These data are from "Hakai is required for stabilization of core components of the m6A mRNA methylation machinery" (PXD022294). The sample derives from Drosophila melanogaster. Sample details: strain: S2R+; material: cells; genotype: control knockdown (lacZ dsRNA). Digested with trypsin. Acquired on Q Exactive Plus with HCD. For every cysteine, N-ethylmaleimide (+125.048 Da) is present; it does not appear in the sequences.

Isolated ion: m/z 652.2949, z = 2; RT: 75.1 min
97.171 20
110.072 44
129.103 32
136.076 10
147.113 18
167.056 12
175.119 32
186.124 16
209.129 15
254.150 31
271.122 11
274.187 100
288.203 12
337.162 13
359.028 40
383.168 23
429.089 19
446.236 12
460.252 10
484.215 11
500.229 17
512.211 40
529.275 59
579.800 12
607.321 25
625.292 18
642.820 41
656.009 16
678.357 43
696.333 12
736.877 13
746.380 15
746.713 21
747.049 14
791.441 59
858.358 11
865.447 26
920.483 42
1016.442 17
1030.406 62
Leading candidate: MRPDWGDGDVR [99%]
Chemical formula: C54H82N18O18S; Bond coverage: 5 of 10; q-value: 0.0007; Species: Drosophila melanogaster; Order not shown by the fragments: M1-R2, P3-D4, W5-D7, G8-D9
Assignments:
* 175.119 = y1+
* 271.122 = b2-NH3+
* 274.187 = y2+
* 446.236 = y4+
* 500.229 = b4+
* 858.358 = b7+
* 1016.442 = y9+
* 1030.406 = b9+
Further peaks fit a co-eluting peptide: SGTHELAFTSPR/2 at m/z 651.82, with b4+ 383.168, y4+ 460.252, b5+ 512.211, y5+ 607.321, b6+ 625.292, y6+ 678.357, b7+ 696.333, y7+ 791.441, y8+ 920.483